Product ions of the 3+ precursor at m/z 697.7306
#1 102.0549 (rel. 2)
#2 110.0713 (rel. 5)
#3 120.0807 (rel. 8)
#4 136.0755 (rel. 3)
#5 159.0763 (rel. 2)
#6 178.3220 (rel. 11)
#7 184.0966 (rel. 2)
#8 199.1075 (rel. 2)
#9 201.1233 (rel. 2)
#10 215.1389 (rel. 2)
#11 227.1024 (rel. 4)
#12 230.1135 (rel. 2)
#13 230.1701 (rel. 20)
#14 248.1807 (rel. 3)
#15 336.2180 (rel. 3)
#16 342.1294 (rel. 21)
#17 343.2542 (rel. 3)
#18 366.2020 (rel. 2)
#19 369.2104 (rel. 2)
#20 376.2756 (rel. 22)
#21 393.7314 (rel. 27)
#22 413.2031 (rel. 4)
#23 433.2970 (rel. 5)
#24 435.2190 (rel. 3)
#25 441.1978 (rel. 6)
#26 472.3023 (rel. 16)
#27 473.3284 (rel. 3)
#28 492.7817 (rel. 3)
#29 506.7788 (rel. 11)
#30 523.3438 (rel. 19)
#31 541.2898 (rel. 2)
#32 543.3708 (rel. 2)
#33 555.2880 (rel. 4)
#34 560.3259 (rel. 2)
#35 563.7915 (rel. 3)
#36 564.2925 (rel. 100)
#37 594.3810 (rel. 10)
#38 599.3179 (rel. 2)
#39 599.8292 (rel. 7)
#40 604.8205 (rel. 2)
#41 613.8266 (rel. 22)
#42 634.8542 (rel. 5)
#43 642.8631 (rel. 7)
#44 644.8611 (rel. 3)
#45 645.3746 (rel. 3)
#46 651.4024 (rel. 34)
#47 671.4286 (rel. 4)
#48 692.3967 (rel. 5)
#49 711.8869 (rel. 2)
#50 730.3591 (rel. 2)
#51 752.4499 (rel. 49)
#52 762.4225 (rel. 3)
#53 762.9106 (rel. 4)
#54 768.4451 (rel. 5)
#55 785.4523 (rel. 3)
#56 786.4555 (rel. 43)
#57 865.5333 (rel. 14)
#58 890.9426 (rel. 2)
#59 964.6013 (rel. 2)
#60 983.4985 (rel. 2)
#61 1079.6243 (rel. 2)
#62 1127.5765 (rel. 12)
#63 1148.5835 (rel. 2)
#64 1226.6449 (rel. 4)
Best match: [TMT6plex]-LK[Lactyl]GADPEDVITGAFK[TMT6plex]
Probability: 75%
Other possibilities: nothing close
Peak annotations: 564.2925 (b8(2+)), 752.4499 (y5), 786.4555 (b5), 651.4024 (y4), 393.7314 (b5(2+)), 376.2756 (y1), 613.8266 (b9(2+)), 342.1294 (internal DPE), 230.1701 (whole tag), 523.3438 (y2), 865.5333 (y6), 1127.5765 (b8), 506.7788 (b7(2+)), 594.3810 (y3), 120.0807 (imm(F)), 441.1978 (internal PEDV), 768.4451 (b5-18), 671.4286 (b4), 227.1024 (internal PE), 555.2880 (b8-18(2+)), 1226.6449 (b9), 336.2180 (b4(2+)), 343.2542 (b1), 102.0549 (imm(E)), 199.1075 (internal PE-28), 215.1389 (internal IT), 711.8869 (b11-18(2+)), 1079.6243 (y8), 543.3708 (b2), 604.8205 (b9-18(2+)), 159.0763 (internal TG), 964.6013 (y7), 230.1135 (internal TGA)

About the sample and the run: The biological material was derived from Mus musculus. Experimental condition: strain: C57BL/6J; material: quadriceps muscle; extract: TiO2 phosphopeptide enrichment (acetyl-lysine flow-through); sex: male; mixed groups: young, aged, aged + Corylin, pooled reference. Digestion protease: trypsin. The experiment used Orbitrap Fusion Lumos as its mass spectrometer.